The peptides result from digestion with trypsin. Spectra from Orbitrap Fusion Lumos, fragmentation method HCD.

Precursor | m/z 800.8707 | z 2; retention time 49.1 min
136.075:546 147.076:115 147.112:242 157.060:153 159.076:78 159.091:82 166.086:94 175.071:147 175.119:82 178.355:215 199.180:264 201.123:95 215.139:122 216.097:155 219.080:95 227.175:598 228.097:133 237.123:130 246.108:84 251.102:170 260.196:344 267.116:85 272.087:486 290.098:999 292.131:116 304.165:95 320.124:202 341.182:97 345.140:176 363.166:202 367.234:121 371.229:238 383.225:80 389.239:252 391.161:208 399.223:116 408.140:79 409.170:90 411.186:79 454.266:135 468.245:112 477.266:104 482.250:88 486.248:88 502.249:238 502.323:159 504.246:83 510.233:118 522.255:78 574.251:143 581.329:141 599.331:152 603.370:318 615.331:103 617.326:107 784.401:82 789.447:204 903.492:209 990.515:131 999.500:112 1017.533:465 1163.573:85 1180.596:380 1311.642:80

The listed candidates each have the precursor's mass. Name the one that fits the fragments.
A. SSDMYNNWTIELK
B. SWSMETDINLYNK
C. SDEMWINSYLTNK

A, SSDMYNNWTIELK. For the b and y ions, the match counts are 12 for A, 1 for B and 1 for C.

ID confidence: secure, 99%
Peak identities:
- 136.075: imm Y
- 147.076: a2
- 147.112: y1
- 157.060: b2-H2O
- 159.091: imm W
- 175.071: b2
- 215.139: internal TI
- 260.196: y2
- 272.087: b3-H2O
- 290.098: b3
- 371.229: y3-H2O
- 389.239: y3
- 502.323: y4
- 603.370: y5
- 789.447: y6
- 903.492: y7
- 1017.533: y8
- 1163.573: y9-NH3
- 1180.596: y9
- 1311.642: y10